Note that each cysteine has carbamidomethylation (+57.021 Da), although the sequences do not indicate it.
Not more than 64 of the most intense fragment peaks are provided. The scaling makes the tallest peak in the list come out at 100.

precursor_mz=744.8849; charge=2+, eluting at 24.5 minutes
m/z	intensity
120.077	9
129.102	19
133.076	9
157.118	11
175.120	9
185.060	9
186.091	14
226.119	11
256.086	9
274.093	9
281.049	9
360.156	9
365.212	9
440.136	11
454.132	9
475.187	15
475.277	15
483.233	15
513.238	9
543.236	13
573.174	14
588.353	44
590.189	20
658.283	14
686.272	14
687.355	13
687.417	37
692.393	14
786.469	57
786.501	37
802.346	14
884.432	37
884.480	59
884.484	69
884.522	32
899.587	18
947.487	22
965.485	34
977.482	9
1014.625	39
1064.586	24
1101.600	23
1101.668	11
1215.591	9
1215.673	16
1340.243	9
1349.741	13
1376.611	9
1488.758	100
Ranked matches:
1. DSANSDIVVITAGAR	90%
PTMs: none
Calculated mass: 1487.7580 Da
Mass error: -1.8 ppm
Matched intensity: 21%
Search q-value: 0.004
Source protein: L-lactate dehydrogenase (T265_09045, A0A075A688)
Protein positions: 81-95
Precursor neutral mass: 1487.755 Da
Peak labels:
786.469  y(8)
588.353  y(6)
687.417  y(7)
1215.673  y(12)
475.187  b(5)
802.346  b(8)
686.272  b(7)-NH3
573.174  b(6)-NH3
175.120  y(1)

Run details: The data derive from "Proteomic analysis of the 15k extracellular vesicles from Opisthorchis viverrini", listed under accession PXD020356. Taxonomy: Opisthorchis viverrini. Sample conditions: material: extracellular vesicles pelleting at 15,000 g (microvesicles); extract: EV cargo (luminal) proteins. Enzyme: trypsin. MS instrument: TripleTOF 6600.